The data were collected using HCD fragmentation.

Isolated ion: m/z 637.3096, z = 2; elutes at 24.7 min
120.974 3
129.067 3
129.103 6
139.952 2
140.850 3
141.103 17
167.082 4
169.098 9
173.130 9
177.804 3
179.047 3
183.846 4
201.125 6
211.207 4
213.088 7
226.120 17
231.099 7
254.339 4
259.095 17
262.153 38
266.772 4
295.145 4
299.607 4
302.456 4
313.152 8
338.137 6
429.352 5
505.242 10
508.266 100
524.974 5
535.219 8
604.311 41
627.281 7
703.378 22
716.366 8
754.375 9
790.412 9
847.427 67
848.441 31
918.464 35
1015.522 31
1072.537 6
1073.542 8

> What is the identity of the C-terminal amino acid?
Residue: arginine (R).

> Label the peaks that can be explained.
129.067 AG internal, 141.103 PA-CO internal, 169.098 PA internal, 226.120 PAG internal, 231.099 a2, 259.095 b2, 262.153 y2, 313.152 PAGS internal, 338.137 b3-H2O, 505.242 y4, 508.266 y10^2, 604.311 y5, 703.378 y6, 790.412 y7, 847.427 y8, 918.464 y9, 1015.522 y10

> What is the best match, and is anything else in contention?
EEPAGSVVQDSR (very high, 99%)

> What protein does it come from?
Ubiquitin carboxyl-terminal hydrolase isozyme L5 (UCHL5, Q9Y5K5), residues 62 to 73.

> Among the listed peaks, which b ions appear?
b2.